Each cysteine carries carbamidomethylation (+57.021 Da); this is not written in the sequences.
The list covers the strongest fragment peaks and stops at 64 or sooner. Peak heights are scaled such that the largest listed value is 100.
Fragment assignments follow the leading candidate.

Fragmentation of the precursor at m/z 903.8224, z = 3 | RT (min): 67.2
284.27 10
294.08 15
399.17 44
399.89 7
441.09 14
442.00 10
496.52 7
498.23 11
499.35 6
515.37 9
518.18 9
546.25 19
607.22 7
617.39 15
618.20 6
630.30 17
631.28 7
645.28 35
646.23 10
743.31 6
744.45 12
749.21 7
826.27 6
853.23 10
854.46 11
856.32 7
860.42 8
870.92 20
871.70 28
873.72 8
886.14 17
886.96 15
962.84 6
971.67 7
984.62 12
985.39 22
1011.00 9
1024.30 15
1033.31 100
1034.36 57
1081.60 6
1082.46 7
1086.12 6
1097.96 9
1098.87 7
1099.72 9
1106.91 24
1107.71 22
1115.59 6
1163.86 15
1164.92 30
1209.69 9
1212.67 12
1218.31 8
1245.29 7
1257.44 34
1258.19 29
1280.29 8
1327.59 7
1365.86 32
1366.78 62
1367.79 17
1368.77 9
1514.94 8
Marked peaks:
* 496.52 = y4
* 743.31 = y6 +K(+6.02)I
* 971.67 = y8 +NN
* 1099.72 = y9 +Q
* 1212.67 = y10 +L
* 1327.59 = y11 +D
* 1033.31 = y18^2
* 1106.91 = y19^2 +F
* 1257.44 = y21^2 +WD
* 870.92 = y22^3 +P
* 498.23 = b4
* 645.28 = b5 +F
* 1081.60 = y9-H2O
* 1024.30 = y18-H2O^2
* 617.39 = a5
* 646.23 = b5 iso1
Ranked matches:
  VPWDFPPDTTLLDLQNNK(+6.02)ITEIK(+6.02) - 0.99
Mods: a heavy SILAC label on K18 and a heavy SILAC label on K23 | Chemical formula: C112[13C]12H193N29O38 | Calculated mass: 2708.4464 Da | Share of listed intensity explained: 31% | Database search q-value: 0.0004 | Source protein: Decorin (Dcn, P28654) | Position in protein: 70-92 | Protein's organism: Mus musculus | Measured neutral mass: 2708.445 Da

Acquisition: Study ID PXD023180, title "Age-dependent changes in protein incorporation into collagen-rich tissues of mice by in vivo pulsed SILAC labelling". The origin of the sample is Mus musculus. Sample details: treatment: pulsed SILAC heavy lysine diet. The proteins underwent trypsin digestion. The fragments were produced by CID. Fragment masses are of low resolution, good to about 0.5 m/z.